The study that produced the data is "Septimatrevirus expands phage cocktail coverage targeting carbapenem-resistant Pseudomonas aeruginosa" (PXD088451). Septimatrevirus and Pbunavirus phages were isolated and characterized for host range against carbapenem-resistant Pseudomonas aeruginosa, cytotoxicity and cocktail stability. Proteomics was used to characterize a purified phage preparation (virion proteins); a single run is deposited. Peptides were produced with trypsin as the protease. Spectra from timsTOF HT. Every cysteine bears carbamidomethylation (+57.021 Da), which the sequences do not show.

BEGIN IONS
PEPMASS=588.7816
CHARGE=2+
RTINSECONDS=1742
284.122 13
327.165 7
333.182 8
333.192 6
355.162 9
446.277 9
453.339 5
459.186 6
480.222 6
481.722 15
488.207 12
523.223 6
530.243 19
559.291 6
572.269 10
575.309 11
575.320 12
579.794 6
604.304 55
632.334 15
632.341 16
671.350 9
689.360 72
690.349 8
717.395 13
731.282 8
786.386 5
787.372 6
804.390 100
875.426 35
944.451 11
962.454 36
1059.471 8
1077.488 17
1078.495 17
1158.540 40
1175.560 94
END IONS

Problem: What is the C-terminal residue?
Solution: R, that is, arginine.

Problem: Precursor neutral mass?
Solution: (m/z − 1.00728) × 2 = 1175.549 Da.

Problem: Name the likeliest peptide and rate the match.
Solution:
- VDSADGGEISAR 0.99

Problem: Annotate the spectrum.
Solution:
| m/z | ion |
|---|---|
| 284.122 | b_3-H2O |
| 333.192 | y_3 |
| 355.162 | b_4-H2O |
| 446.277 | y_4 |
| 481.722 | y_10++ |
| 488.207 | b_5 |
| 530.243 | y_11-H2O++ |
| 575.320 | y_5 |
| 632.334 | y_6 |
| 671.350 | y_7-H2O |
| 689.360 | y_7 |
| 731.282 | b_8 |
| 786.386 | y_8-H2O |
| 787.372 | y_8-NH3 |
| 804.390 | y_8 |
| 875.426 | y_9 |
| 944.451 | y_10-H2O |
| 962.454 | y_10 |
| 1059.471 | y_11-H2O |
| 1077.488 | y_11 |
| 1078.495 | y_11 M+1 |

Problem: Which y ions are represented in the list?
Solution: y3, y4, y5, y6, y7, y8, y9, y10 and y11.